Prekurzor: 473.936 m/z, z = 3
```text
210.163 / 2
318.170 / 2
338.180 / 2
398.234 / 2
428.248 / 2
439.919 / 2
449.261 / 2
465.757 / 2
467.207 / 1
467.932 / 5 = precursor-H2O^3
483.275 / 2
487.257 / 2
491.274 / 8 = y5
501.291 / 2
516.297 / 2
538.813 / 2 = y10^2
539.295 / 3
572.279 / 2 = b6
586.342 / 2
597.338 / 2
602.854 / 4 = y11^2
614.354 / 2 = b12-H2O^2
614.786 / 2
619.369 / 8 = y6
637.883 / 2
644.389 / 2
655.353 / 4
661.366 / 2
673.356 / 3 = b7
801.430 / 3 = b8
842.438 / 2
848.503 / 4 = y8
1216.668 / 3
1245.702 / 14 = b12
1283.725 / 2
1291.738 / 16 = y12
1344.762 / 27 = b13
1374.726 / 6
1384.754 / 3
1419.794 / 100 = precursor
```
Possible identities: {"GASKEVTKKTSKVG": "99%"}
Modified residues: none; Formula: C60H110N18O21; Calculated mass: 1418.8093 Da; Intensity explained: 77%; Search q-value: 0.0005; Protein: Alpha-internexin (Ina, P23565)

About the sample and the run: Organism of origin: Rattus norvegicus. Released neuropeptides captured on C18 microbeads placed on striatal slices, eluted and analysed by nanoLC-nanoESI-TIMS-MS/MS on a Bruker timsTOF Pro 2. Conditions of this sample: material: striatal slice releasate; extract: C18 microbead capture. Measurement was carried out with no protease digestion. The instrument was timsTOF Pro 2.